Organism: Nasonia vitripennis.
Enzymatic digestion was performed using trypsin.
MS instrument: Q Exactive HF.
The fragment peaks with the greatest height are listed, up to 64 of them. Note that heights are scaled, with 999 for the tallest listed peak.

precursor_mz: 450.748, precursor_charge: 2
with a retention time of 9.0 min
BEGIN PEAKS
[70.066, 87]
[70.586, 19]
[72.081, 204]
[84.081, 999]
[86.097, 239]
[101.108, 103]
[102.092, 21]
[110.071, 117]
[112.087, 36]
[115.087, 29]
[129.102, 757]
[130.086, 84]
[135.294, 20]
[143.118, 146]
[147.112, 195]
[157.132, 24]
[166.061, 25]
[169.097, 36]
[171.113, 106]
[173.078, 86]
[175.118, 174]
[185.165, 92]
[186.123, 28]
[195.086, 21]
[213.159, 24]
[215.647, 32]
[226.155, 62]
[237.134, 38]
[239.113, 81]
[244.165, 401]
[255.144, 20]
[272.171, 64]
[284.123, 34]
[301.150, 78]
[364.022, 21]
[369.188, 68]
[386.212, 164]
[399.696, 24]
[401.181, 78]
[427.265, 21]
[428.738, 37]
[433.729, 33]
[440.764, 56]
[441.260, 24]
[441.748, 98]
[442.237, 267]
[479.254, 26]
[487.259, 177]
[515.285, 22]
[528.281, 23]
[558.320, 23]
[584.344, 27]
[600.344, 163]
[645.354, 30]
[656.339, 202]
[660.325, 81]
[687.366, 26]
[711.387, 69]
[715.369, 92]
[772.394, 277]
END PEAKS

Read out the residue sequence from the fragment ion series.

The precursor has m/z 450.748 and charge 2+, which gives a neutral mass of 899.481 Da.

Take water plus a proton (19.018) as the start and read the y series from the C-terminus:
y1 175.118: +156.100 = R
y3 386.212: +211.094 = a gap that fits N + P (order open)
y4 487.259: +101.047 = T
y5 600.344: +113.085 = L/I
y6 715.369: +115.025 = D
y7 772.394: +57.025 = G
The last y ion falls 128.09 short of MH+, which corresponds to K

b series (read from the N-terminus; start 1.007, a proton):
b2 186.123: +185.116 = a gap that fits G + K (order open)
b3 301.150: +115.027 = D
b5 515.285: +214.135 = a gap that fits L/I + T (order open)
Beyond the last b ion, up to the whole peptide (MH+, less water): 367.19 = a gap, left open

Putting the steps together: KGDLT[211.094]R. This is not a full sequence. L stands for leucine or isoleucine, which have the same mass.

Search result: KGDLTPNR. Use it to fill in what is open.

The gap of 211.094 is PN, calculated 211.096.
Total: 899.482 Da calculated, 899.481 Da from the precursor.

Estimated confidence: 98%
Explained peaks:
mz,ion
175.118,y1+
386.212,y3+
487.259,y4+
600.344,y5+
715.369,y6+
772.394,y7+
186.123,b2+
301.150,b3+
515.285,b5+
369.188,y3-NH3+
169.097,b2-NH3+
284.123,b3-NH3+
101.108,a1+
441.748,p-H2O++
442.237,p-NH3++
70.066,immonium P
84.081,immonium K-NH3
86.097,immonium L/I
112.087,immonium R-NH3